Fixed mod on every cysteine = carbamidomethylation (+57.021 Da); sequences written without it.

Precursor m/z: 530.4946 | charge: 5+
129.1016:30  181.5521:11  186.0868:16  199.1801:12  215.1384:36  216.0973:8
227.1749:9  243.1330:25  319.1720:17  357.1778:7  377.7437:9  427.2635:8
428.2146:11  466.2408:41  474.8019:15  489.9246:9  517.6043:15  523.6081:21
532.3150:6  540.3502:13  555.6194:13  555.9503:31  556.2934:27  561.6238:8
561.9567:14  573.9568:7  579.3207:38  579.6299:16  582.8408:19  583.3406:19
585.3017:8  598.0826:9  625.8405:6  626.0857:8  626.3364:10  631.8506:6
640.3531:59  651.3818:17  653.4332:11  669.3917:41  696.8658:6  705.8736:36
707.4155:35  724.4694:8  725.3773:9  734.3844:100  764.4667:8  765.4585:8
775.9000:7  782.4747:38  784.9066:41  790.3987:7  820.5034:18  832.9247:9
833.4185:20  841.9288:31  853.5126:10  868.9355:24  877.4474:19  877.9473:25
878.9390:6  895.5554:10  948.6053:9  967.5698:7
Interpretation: IENAKILIANTGMDTDKIKIFGSR
Est. probability: 99%
Mods: none
Molecular formula: C116H198N32O36S
Mass error: -0.0 ppm
Share of listed intensity explained: 77%
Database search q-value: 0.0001
Fragment assignments:
129.1016:30[?]  181.5521:11[?]  186.0868:16[NA internal]  199.1801:12[IL-CO internal]  215.1384:36[a2+]  216.0973:8[NT internal]
227.1749:9[IL internal]  243.1330:25[b2+]  319.1720:17[y3+]  357.1778:7[b3+]  377.7437:9[?]  427.2635:8[NAKI internal]
428.2146:11[b4+]  466.2408:41[y4+]  474.8019:15[y8++]  489.9246:9[y13+++]  517.6043:15[?]  523.6081:21[y14+++]
532.3150:6[y9++]  540.3502:13[?]  555.6194:13[?]  555.9503:31[?]  556.2934:27[?]  561.6238:8[y15+++]
561.9567:14[y15+++ iso1]  573.9568:7[?]  579.3207:38[y5+]  579.6299:16[?]  582.8408:19[y10++]  583.3406:19[y10++ iso1]
585.3017:8[y16+++]  598.0826:9[?]  625.8405:6[?]  626.0857:8[?]  626.3364:10[?]  631.8506:6[?]
640.3531:59[y11++]  651.3818:17[b6-H2O+]  653.4332:11[?]  669.3917:41[b6+]  696.8658:6[y12-H2O++]  705.8736:36[y12++]
707.4155:35[y6+]  724.4694:8[?]  725.3773:9[y13-H2O++]  734.3844:100[y13++]  764.4667:8[b7-H2O+]  765.4585:8[?]
775.9000:7[y14-H2O++]  782.4747:38[b7+]  784.9066:41[y14++]  790.3987:7[?]  820.5034:18[y7+]  832.9247:9[y15-H2O++]
833.4185:20[y15-NH3++]  841.9288:31[y15++]  853.5126:10[?]  868.9355:24[y16-NH3++]  877.4474:19[y16++]  877.9473:25[y16++ iso1]
878.9390:6[?]  895.5554:10[b8+]  948.6053:9[y8+]  967.5698:7[?]

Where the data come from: The sample derives from Homo sapiens. Conditions of this sample: strain: HAP1; material: cells; genotype: ADO knockout, transfected with JUNB-FLAG plasmid; health: chronic myelogenous leukemia derived cell line; treatment: non-targeting control siRNA; dose: 25 nM siRNA; medium: IMDM; extract: JUNB-FLAG immunoprecipitation (Flag-Trap), Arg-C digest. Instrument = Orbitrap Eclipse; fragmentation = HCD.